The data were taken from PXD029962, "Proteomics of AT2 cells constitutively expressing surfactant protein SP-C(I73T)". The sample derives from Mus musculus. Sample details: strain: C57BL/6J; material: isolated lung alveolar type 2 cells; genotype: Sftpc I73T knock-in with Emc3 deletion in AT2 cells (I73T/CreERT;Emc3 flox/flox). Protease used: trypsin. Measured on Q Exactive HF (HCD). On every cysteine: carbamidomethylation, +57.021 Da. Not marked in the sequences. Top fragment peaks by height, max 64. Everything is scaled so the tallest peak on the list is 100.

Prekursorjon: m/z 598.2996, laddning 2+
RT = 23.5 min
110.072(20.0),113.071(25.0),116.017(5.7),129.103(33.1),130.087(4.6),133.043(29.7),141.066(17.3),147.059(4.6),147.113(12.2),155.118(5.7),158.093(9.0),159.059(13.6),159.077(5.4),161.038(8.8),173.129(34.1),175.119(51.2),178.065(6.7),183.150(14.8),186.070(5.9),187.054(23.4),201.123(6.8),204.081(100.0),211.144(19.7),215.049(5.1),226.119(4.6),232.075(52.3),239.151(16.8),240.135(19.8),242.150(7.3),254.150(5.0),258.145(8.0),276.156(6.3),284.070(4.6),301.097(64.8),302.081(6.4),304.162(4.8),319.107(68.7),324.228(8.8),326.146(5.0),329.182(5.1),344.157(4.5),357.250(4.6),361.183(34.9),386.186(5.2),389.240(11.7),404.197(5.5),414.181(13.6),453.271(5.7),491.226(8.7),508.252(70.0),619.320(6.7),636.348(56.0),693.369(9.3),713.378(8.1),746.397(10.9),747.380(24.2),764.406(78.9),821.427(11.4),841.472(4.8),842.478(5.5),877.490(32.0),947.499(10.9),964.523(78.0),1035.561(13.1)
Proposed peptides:
* CASIQKFGER (confidence 0.50)
* CASLQKFGER (confidence 0.50)
Observed mass: 1194.585 Da
What each peak is (best match): 175.119 [y_1 +R], 304.162 [y_2 +E], 361.183 [y_3 +G], 508.252 [y_4 +F], 636.348 [y_5 +K], 764.406 [y_6 +Q], 877.490 [y_7 +I], 964.523 [y_8 +S], 1035.561 [y_9 +A], 232.075 [b_2 +CA], 319.107 [b_3 +S], 158.093 [y_1-NH3], 344.157 [y_3-NH3], 491.226 [y_4-NH3], 619.320 [y_5-NH3], 746.397 [y_6-H2O], 747.380 [y_6-NH3], 947.499 [y_8-NH3], 301.097 [b_3-H2O], 414.181 [b_4-H2O], 133.043 [a_1], 204.081 [a_2], 141.066 [internal-AS-H2O], 159.077 [internal-AS], 173.129 [internal-SI-CO], 201.123 [internal-SI], 242.150 [internal-IQ], 329.182 [internal-SIQ]